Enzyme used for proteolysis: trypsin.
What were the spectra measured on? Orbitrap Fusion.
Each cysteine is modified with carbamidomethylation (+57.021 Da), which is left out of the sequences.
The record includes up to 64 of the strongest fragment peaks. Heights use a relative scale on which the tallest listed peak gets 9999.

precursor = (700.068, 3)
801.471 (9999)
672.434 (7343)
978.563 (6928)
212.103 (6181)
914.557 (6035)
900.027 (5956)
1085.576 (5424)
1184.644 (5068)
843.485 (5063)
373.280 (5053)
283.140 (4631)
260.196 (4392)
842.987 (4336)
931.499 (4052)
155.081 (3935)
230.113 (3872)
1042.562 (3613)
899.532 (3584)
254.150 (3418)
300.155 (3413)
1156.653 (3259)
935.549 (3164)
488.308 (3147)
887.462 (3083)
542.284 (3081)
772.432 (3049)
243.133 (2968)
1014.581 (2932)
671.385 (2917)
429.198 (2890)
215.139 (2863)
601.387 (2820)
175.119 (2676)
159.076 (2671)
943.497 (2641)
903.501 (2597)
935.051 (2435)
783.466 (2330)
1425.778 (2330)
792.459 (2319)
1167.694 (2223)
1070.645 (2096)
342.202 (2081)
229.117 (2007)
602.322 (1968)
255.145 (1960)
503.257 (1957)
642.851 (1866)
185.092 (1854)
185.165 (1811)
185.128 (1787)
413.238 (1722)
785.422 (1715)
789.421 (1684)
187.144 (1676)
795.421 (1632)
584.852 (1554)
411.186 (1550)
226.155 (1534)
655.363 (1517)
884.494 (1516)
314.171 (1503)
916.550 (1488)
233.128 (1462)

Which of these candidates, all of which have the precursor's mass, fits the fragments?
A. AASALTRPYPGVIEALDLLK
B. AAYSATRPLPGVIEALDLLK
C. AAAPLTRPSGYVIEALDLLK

Chosen: A (AASALTRPYPGVIEALDLLK).

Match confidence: confident
Peak labels: 260.196 [y2+]; 373.280 [y3+]; 187.144 [y3++]; 488.308 [y4+]; 601.387 [y5+]; 672.434 [y6+]; 801.471 [y7+]; 914.557 [y8+]; 1070.645 [y10+]; 1167.694 [y11+]; 792.459 [y14++]; 842.987 [y15++]; 899.532 [y16++]; 935.051 [y17++]; 978.563 [y18++]; 230.113 [b3+]; 671.385 [b7+]; 931.499 [b9+]; 1085.576 [b11+]; 1184.644 [b12+]; 783.466 [y7-H2O+]; 212.103 [b3-H2O+]; 283.140 [b4-H2O+]; 903.501 [a9+]; 1156.653 [a12+]; 155.081 [internal-PG]; 159.076 [internal-AS]; 185.128 [internal-AL]; 215.139 [internal-LT]; 229.117 [internal-LD]; 243.133 [internal-IE]; 254.150 [internal-PGV]; 300.155 [internal-ALD]; 314.171 [internal-IEA]; 342.202 [internal-VIE]; 413.238 [internal-VIEA]; 429.198 [internal-EALD]; 843.485 [y15++ iso1]; 900.027 [y16++ iso1]; 935.549 [y17++ iso1]